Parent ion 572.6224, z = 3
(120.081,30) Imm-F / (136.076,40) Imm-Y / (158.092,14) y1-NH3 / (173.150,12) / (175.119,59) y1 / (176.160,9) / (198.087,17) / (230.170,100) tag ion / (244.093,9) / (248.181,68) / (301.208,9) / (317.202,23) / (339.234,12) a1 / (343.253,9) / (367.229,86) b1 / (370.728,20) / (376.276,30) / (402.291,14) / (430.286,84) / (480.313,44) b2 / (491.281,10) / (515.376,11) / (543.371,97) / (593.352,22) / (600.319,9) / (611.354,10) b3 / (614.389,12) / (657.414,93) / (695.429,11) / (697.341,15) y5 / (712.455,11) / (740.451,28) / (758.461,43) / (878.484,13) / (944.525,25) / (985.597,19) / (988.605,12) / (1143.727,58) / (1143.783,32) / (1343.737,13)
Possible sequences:
  [TMT6plex]-HIMTGSYNNFFR: very likely, 90%
PTMs: a TMT 6/10/11-plex tag on the N-terminus; Molecular formula: C75[13C]4H115N20[15N]O20S; Bonds covered: 5 of 11; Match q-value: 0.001; Order taken from the database: T4-Y7, N8-F11

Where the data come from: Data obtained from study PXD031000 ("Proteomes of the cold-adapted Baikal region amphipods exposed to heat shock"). Conditions of this sample: organism: Eulimnogammarus verrucosus; material: whole body; mixed conditions: heat shock (24.6 °C, 24 h), control 6 °C before and after exposition, pooled reference. The enzyme used for digestion was trypsin. Source instrument: Q Exactive. Peaks come from MaxQuant's processed lists, in which most multiply charged fragments are given as 1+.